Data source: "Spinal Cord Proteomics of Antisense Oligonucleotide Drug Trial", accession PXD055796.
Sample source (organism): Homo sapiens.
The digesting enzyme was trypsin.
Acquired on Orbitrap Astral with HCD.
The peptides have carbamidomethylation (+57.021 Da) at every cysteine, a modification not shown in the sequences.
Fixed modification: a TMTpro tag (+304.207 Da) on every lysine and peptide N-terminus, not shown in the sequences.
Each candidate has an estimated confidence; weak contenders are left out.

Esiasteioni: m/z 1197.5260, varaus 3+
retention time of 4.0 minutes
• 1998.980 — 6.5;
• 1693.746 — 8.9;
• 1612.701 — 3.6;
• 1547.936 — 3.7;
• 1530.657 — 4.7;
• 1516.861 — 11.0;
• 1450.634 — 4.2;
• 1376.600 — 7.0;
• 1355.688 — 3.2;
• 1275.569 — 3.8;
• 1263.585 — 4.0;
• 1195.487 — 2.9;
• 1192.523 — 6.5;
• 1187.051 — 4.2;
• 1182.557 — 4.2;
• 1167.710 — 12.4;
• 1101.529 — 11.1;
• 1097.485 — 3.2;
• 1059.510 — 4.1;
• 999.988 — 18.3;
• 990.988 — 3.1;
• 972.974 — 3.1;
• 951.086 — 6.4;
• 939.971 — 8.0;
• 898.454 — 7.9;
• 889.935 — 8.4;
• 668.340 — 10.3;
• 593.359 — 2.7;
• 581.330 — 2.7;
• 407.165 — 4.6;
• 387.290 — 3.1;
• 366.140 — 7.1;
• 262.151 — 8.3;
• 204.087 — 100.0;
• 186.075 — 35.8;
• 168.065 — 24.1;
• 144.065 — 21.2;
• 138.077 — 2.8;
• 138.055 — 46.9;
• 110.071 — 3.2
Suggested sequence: FENQTGFPPPDSR plus an N-glycan near 1794 Da; its composition is open, taking the precursor as the M+1 isotope peak
Posterior probability: 90%
Annotated peaks:
• 1998.980 — 6.5 [Y1];
• 1693.746 — 8.9 [?];
• 1612.701 — 3.6 [?];
• 1547.936 — 3.7 [?];
• 1530.657 — 4.7 [?];
• 1516.861 — 11.0 [?];
• 1450.634 — 4.2 [?];
• 1376.600 — 7.0 [?];
• 1355.688 — 3.2 [?];
• 1275.569 — 3.8 [?];
• 1263.585 — 4.0 [Y4^2+];
• 1195.487 — 2.9 [?];
• 1192.523 — 6.5 [?];
• 1187.051 — 4.2 [?];
• 1182.557 — 4.2 [Y3^2+];
• 1167.710 — 12.4 [?];
• 1101.529 — 11.1 [y10];
• 1097.485 — 3.2 [?];
• 1059.510 — 4.1 [?];
• 999.988 — 18.3 [Y1^2+];
• 990.988 — 3.1 [?];
• 972.974 — 3.1 [?];
• 951.086 — 6.4 [?];
• 939.971 — 8.0 [?];
• 898.454 — 7.9 [Y0^2+];
• 889.935 — 8.4 [?];
• 668.340 — 10.3 [y6];
• 593.359 — 2.7 [?];
• 581.330 — 2.7 [b2];
• 407.165 — 4.6 [?];
• 387.290 — 3.1 [?];
• 366.140 — 7.1 [HexHexNAc oxonium];
• 262.151 — 8.3 [y2];
• 204.087 — 100.0 [HexNAc oxonium];
• 186.075 — 35.8 [HexNAc-H2O oxonium];
• 168.065 — 24.1 [HexNAc-2H2O oxonium];
• 144.065 — 21.2 [HexNAc fragment oxonium];
• 138.077 — 2.8 [?];
• 138.055 — 46.9 [HexNAc fragment oxonium];
• 110.071 — 3.2 [?]